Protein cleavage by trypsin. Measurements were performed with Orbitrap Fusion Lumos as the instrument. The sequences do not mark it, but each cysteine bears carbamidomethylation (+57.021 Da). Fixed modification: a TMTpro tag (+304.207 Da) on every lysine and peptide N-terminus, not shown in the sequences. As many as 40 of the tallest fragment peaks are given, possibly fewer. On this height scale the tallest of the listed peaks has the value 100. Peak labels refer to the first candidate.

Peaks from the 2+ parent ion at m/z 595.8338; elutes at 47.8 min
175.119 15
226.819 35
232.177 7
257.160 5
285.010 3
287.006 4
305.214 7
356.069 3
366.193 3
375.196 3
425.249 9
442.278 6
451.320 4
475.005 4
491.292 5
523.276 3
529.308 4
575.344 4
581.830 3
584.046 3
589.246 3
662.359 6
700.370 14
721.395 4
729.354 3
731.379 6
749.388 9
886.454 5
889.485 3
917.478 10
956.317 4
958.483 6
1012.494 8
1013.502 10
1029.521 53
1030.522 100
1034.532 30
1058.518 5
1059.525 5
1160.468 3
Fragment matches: y1 (175.119); y4 (442.278); y5 (529.308); y7 (700.370); b1 (491.292); b3 (662.359); b4 (749.388); b6 (917.478); y2-NH3 (257.160); y4-NH3 (425.249); b4-H2O (731.379); a4 (721.395); a6 (889.485); cleaved tag (305.214)
First choice: WGNSPAVR
Probability: 99%
Could also be: none found
Monoisotopic mass: 1189.6528 Da
Mass error: +0.2 ppm
Explained intensity: 25%
Cleavages seen: 5 of 7